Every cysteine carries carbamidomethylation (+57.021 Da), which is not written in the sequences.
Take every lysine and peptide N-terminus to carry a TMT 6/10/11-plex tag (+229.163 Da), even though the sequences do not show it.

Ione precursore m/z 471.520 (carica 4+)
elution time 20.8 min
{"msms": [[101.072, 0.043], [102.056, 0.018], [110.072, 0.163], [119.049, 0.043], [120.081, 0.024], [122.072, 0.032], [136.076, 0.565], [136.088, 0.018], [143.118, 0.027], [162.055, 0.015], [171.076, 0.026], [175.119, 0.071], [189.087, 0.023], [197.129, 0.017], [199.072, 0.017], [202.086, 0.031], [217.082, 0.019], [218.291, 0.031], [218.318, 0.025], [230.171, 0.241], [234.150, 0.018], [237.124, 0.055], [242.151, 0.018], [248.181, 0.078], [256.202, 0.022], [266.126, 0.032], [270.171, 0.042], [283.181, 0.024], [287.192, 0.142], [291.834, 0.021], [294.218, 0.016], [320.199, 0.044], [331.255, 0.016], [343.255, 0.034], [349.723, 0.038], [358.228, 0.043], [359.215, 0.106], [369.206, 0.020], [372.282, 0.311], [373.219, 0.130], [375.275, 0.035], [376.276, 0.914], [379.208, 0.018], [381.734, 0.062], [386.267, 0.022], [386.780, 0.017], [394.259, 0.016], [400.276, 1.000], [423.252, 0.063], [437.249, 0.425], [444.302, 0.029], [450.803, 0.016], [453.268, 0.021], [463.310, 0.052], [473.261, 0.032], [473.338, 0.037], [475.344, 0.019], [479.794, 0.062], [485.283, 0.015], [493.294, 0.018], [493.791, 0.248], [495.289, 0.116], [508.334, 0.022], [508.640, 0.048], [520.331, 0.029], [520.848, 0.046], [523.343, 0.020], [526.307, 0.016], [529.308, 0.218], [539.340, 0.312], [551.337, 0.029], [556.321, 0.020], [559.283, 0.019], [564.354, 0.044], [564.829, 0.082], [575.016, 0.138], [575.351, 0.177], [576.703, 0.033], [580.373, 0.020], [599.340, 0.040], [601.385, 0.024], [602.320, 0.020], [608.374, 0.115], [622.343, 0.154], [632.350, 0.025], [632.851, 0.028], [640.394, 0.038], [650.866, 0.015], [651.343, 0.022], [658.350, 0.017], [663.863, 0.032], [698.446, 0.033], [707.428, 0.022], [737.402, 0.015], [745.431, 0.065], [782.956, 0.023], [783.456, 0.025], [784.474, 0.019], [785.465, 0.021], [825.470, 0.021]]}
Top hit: QHLHQLAADTYK
Estimated confidence: 0.99
Elemental formula: C79[13C]8H137N21[15N]2O23
Calculated mass: 1882.0467 Da
Matched intensity: 53%
Protein: Somatotropin (Gh1, P01244)
Position in protein: 44-55
Species: Rattus norvegicus
Stretches of unproven order: none
Peak annotations:
y(1) 376.276
imm Y 136.076
b(5) 2+ 437.249
y(2) 539.340
b(6) 2+ 493.791
cleaved tag 230.171
b(7) 2+ 529.308
imm H 110.072
b(9) 2+ 622.343
b(4) 2+ 373.219
b(2) 495.289
b(3) 608.374
b(8) 2+ 564.829
b(4) 745.431
b(1) 358.228
imm Q 101.072
y(2) 2+ 270.171
y(3) 640.394
int. HQ 266.126
b(10)-H2O 2+ 663.863
int. DT-CO 189.087
b(5) 3+ 291.834
a(3) 580.373
b(8)-NH3 2+ 556.321
y(4)-H2O 2+ 369.206
int. DT 217.082
int. LHQ 379.208
int. QL 242.151
int. DT-H2O 199.072
b(6)-NH3 2+ 485.283
y(4)-H2O 737.402

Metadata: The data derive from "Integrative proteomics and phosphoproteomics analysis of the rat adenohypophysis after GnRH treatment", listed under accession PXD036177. The sample was prepared from Rattus norvegicus. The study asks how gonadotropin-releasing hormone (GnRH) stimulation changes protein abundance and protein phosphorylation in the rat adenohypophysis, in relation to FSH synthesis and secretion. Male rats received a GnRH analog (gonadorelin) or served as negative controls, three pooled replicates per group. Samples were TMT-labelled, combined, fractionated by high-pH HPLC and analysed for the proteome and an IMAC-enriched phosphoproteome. Recorded for this sample: material: adenohypophysis; multiplexed conditions: negative control and GnRH (gonadorelin) treated. enzyme=trypsin. The instrument in this experiment was Q Exactive HF; ions were fragmented by HCD.